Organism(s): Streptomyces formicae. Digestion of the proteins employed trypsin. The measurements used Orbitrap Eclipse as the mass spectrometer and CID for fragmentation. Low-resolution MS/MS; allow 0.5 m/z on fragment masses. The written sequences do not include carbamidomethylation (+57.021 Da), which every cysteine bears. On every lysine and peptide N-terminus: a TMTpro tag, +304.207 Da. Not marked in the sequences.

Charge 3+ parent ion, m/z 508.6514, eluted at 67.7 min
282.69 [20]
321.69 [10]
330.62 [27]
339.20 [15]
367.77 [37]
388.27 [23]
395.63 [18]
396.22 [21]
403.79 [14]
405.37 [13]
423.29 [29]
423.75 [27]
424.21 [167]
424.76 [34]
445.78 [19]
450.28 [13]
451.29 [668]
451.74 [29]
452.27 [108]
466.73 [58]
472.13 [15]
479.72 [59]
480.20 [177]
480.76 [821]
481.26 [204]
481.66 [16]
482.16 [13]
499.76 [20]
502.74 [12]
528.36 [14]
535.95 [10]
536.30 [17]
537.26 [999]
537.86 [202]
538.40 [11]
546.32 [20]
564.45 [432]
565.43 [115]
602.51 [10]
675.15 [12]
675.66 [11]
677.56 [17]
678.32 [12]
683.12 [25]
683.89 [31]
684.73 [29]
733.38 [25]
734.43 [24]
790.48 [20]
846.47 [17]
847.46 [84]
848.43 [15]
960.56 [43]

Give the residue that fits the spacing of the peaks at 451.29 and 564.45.
gap=113.16; residue=leucine or isoleucine (L/I); residue mass=113.08

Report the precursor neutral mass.
In daltons, 1522.932, from (m/z − 1.00728) × 3.

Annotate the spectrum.
282.69 y2^2; 424.21 b7^2; 451.29 y1; 480.76 b8^2; 537.26 b9^2; 564.45 y2; 565.43 y2+i; 733.38 b5; 790.48 b6; 847.46 b7; 848.43 b7+i; 960.56 b8

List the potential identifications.
SQGGVGGLLK, secure